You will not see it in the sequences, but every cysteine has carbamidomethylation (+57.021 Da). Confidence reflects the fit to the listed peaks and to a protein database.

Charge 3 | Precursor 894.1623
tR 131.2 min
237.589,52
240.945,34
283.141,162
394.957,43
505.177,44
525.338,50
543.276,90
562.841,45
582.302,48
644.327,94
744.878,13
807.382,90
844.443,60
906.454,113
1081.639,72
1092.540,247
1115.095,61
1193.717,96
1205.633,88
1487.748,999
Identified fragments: 283.141 [int PGQ]; 525.338 [b6+]; 543.276 [y5+]; 582.302 [int PGQIW]; 644.327 [y6+]; 807.382 [y7+]; 906.454 [y8+]; 1092.540 [y9+]; 1193.717 [b13+]; 1205.633 [y10+]; 1487.748 [y13+]
Candidate: AILGGLIASGQVLPGQIWVYTPSPDK
Match probability: 90%
Chemical formula: C125H198N30O35
Backbone bonds with an ion: 8 of 25

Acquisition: Sample species: Salmonella enterica subsp. enterica serovar Typhimurium str. 14028S. The study examines how Salmonella Typhimurium adapts its proteome to growth outside the host, combining nutrient-rich (LB) or minimal (PCN) medium with growth temperatures from 8 °C to 37 °C. Whole-cell lysates of wild-type cultures at late-log phase were analysed by label-free quantification, with three biological replicates per condition. Each lower temperature was compared with 37 °C in the same medium. Digestion: trypsin. The spectra were recorded on Q Exactive.